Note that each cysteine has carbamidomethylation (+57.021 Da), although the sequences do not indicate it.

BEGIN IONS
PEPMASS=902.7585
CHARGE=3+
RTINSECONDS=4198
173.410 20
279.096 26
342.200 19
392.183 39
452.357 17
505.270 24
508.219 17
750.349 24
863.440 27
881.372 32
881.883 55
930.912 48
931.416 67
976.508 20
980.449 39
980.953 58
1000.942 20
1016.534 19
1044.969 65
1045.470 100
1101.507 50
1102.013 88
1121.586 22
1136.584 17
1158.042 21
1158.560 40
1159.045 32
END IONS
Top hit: YDLLLEVVCEDDEHLLELMSDR
Certainty: very strong, 99%
Competing matches: nothing close
Mods: only the fixed ones
Precursor error: -1.0 ppm
Intensity explained: 74%
Protein match: Regulatory protein AsnC (asnC, A0A0D8FZ08)
Protein's organism: Ferrimicrobium acidiphilum
Precursor neutral mass: 2705.254 Da
Order taken from the database: Y1-D2, C9-H14, E17-L18, M19-R22
Peak annotations:
b2: 279.096
b3: 392.183
b4: 505.270
y4: 508.219
y6: 750.349
y7: 863.440
y14(2+): 881.372
y15(2+): 930.912
y15(2+) isotope: 931.416
y8: 976.508
y16(2+): 980.449
y16(2+) isotope: 980.953
y17(2+): 1044.969
y17(2+) isotope: 1045.470
y18(2+): 1101.507
y18(2+) isotope: 1102.013
y19(2+): 1158.042

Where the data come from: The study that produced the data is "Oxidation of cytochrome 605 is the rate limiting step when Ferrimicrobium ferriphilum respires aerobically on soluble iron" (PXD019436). The sample originates from Ferrimicrobium acidiphilum DSM 19497. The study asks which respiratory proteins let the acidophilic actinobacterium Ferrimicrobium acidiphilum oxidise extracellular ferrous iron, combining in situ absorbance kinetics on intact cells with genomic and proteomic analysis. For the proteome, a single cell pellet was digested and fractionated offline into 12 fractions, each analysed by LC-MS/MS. Conditions of this sample: strain: DSM 19497; material: cells. Enzyme: trypsin. MS instrument: Orbitrap Fusion | fragmentation: HCD.